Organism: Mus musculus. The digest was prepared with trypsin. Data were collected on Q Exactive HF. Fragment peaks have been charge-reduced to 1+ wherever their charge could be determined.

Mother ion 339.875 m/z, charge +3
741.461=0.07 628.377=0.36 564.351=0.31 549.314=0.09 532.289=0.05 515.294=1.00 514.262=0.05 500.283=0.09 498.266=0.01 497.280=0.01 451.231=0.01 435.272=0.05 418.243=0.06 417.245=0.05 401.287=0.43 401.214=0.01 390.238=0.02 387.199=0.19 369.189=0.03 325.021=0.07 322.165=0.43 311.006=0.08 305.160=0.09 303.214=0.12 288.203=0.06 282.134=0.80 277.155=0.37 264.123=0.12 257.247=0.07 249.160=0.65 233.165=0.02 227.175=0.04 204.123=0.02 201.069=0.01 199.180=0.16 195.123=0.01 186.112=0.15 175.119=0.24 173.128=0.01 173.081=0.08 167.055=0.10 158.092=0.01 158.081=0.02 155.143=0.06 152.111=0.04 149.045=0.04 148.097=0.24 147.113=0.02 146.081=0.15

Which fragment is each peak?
{"147.11": "y1 +K", "303.21": "y2 +R", "152.11": "y2(2+)", "418.24": "y3 +D", "515.29": "y4 +P", "628.38": "y5 +L", "741.46": "y6 +L", "277.16": "b2 +IY", "390.24": "b3 +L", "401.21": "y3-17", "497.28": "y4-18", "498.27": "y4-17", "249.16": "a2", "369.19": "int. PDR"}

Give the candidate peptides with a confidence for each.
IYLLPDRK (0.99)

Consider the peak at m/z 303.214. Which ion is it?
m/z 303.214 is assigned as y2, that is, the last 2 residues (RK), charge 1+.